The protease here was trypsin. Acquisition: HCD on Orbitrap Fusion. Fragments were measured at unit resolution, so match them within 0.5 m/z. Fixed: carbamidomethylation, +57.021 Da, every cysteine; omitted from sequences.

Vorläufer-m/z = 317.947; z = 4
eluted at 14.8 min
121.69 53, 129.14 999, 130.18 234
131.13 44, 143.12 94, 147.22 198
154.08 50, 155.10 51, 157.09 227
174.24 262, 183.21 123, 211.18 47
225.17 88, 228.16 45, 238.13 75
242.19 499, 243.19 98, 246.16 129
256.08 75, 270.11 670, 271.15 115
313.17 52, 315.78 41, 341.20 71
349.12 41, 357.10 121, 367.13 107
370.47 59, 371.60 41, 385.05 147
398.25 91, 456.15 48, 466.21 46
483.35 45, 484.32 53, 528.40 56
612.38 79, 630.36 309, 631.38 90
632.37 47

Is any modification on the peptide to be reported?
No.

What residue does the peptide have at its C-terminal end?
Lysine (K)

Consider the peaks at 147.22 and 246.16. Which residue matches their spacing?
The gap comes to 98.94. The residue that fits is valine (V), residue mass 99.07.

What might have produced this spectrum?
{"RIAGLKPGTEVK": "99%"}

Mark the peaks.
147.22 = y1; 246.16 = y2; 630.36 = y6; 315.78 = y6^2; 270.11 = b2; 341.20 = b3; 398.25 = b4; 228.16 = y2-H2O; 612.38 = y6-H2O; 242.19 = a2; 483.35 = a5; 129.14 = a1 or y1-H2O; 631.38 = y6 13C

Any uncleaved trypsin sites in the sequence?
The sequence shows 1: after R1.

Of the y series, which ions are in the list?
y1, y2 and y6.

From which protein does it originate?
Probable periplasmic serine endoprotease DegP-like (degP, A0A1P8QMN7), residues 362 to 373; it is shared, with other genes numbering 1.

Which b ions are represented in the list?
b2, b3 and b4.